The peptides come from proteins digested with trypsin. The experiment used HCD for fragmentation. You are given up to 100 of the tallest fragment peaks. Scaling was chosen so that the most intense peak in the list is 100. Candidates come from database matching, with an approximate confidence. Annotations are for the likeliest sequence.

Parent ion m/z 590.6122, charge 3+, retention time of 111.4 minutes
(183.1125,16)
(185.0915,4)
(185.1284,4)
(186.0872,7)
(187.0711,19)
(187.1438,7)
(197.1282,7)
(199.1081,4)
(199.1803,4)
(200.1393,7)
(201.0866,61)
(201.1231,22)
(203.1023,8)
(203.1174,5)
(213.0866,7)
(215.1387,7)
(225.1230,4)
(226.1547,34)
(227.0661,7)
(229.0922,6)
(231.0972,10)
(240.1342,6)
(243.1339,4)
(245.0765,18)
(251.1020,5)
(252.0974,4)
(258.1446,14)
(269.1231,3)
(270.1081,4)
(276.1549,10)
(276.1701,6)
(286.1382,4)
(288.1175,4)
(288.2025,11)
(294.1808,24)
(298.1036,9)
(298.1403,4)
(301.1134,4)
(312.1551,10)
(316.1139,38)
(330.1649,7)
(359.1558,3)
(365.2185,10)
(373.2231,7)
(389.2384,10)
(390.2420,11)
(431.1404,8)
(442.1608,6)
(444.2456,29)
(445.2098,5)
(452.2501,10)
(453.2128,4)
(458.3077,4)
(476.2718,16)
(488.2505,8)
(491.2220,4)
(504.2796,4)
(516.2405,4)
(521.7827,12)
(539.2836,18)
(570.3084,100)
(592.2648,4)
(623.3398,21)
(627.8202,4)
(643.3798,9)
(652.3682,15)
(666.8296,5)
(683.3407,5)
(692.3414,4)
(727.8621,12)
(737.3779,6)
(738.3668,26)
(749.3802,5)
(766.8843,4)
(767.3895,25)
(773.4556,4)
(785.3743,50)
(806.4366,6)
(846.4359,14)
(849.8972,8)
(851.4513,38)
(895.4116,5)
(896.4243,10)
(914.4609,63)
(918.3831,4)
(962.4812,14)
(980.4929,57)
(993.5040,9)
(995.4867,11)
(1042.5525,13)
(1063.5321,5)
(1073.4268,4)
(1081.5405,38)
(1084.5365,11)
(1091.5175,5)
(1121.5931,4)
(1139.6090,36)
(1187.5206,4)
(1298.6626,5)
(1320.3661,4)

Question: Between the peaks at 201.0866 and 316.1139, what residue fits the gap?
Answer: Spacing 115.0273 -> aspartate (D), residue mass 115.0269.

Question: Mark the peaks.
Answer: 294.1808 (y2); 365.2185 (y3); 183.1125 (y3^2); 452.2501 (y4); 539.2836 (y5); 652.3682 (y6); 767.3895 (y7); 914.4609 (y8); 1042.5525 (y9); 521.7827 (y9^2); 1139.6090 (y10); 570.3084 (y10^2); 627.8202 (y11^2); 692.3414 (y12^2); 727.8621 (y13^2); 785.3743 (y14^2); 849.8972 (y15^2); 201.0866 (b2); 316.1139 (b3); 276.1701 (y2-H2O); 749.3802 (y7-H2O); 1121.5931 (y10-H2O); 683.3407 (y12-H2O^2); 298.1036 (b3-H2O); 288.1175 (a3); 185.0915 (int. DP-CO); 187.0711 (int. DA); 213.0866 (int. DP); 226.1547 (int. PK); 227.0661 (int. ED-H2O); 245.0765 (int. ED); 373.2231 (int. PKF); 431.1404 (int. DAED); 488.2505 (int. DPKF); 504.2796 (int. KFDI)

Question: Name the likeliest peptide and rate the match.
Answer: {"AEDAEDPKFDISSAFK": 0.99}
Probable co-eluting peptide: VTELDFSLEK (2+), giving 201.1231 (b2); 276.1549 (y2); 330.1649 (b3); 389.2384 (y3); 476.2718 (y4); 623.3398 (y5); 738.3668 (y6); 851.4513 (y7); 980.4929 (y8); 1081.5405 (y9)